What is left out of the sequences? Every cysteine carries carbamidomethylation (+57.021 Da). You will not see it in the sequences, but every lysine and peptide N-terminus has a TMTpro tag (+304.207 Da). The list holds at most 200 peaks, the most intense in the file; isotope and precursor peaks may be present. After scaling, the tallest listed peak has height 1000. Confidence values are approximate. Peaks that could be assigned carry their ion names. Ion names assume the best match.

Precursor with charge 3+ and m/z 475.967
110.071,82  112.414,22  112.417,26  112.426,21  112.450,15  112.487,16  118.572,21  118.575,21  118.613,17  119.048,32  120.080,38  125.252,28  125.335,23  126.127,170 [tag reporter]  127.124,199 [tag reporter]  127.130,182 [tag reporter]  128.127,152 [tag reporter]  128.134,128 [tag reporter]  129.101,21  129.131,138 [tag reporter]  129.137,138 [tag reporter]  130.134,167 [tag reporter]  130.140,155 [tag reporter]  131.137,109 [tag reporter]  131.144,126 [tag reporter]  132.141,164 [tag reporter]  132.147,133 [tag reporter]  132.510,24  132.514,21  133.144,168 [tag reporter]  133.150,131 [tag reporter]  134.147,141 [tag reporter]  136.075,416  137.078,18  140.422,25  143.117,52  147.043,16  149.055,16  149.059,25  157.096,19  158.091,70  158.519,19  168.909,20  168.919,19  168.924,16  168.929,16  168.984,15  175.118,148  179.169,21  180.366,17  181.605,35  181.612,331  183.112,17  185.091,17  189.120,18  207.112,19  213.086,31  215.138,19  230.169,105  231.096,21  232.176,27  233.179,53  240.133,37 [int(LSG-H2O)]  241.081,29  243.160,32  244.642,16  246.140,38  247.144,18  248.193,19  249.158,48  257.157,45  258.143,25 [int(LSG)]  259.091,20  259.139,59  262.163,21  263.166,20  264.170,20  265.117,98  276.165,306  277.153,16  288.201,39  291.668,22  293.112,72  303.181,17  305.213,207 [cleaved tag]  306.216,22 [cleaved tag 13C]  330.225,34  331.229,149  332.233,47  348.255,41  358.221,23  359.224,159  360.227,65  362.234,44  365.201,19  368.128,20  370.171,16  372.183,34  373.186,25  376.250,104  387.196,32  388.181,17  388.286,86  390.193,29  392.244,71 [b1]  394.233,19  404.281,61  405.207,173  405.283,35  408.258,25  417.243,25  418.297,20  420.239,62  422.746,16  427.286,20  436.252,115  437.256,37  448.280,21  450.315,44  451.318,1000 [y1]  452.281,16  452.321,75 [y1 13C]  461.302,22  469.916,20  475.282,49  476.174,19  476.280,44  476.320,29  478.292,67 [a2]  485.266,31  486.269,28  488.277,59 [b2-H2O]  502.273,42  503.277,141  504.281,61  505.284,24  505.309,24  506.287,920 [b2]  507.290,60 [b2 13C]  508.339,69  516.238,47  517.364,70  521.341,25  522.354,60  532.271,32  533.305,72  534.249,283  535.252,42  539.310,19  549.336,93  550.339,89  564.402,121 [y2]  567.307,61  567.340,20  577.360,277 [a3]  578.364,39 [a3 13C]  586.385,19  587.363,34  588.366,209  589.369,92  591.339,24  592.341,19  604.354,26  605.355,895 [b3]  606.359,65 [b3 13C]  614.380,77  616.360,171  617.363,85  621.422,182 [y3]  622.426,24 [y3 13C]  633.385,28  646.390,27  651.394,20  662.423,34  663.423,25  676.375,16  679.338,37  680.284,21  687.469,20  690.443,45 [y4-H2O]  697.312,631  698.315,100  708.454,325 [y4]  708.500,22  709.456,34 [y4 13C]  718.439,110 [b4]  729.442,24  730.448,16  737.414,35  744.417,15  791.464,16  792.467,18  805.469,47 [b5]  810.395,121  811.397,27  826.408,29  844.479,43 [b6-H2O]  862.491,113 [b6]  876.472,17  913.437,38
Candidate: SNVLSGIK
Chance of being right: 99%
Mods: only the fixed ones; Organism: Homo sapiens

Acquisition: The sample is from Homo sapiens. Conditions of this sample: material: Merkel cell carcinoma cells. Digested with trypsin. Peptides were fragmented with HCD and the spectra were recorded on Orbitrap Eclipse.